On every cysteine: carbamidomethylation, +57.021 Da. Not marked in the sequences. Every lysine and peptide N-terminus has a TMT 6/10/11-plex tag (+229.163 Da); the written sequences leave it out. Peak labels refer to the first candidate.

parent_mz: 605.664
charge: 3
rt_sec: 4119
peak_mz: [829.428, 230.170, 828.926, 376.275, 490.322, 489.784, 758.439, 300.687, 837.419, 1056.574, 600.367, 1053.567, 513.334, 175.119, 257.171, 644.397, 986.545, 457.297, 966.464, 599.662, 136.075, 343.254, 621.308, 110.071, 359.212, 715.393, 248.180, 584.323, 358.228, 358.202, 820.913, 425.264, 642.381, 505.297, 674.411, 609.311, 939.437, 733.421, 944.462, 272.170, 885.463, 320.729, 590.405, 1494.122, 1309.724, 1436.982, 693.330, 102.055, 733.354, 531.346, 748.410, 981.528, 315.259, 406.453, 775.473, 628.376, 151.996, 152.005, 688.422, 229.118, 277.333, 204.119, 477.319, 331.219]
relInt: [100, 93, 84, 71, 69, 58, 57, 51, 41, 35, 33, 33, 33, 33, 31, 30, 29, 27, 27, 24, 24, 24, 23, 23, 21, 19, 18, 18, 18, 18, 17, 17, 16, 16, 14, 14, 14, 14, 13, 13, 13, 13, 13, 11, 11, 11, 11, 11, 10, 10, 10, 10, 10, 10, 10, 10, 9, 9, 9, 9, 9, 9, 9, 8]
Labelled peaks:
376.28,y1+
513.33,y2+
257.17,y2++
600.37,y3+
300.69,y3++
715.39,y4+
358.20,y4++
829.43,y5+
944.46,y6+
343.25,b1+
490.32,b2+
644.40,b4+
758.44,b5+
986.55,b7+
315.26,a1+
599.66,precursor-H2O+++
229.12,internal LD
110.07,H immonium
230.17,intact tag
ID: IFPGNLDNN(+0.98)SHK, 99%
Modified residues: deamidation on N9; Molecular formula: C75[13C]8H129N19[15N]2O24; Matched intensity: 47%; Observed mass: 1813.970 Da; Residues the ladder does not order: P3-G4

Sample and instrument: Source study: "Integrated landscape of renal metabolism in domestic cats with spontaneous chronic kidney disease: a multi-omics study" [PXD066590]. Species: Felis catus. Experimental condition: material: kidney medulla. Digestion was done with trypsin. Measured on Orbitrap Fusion Lumos.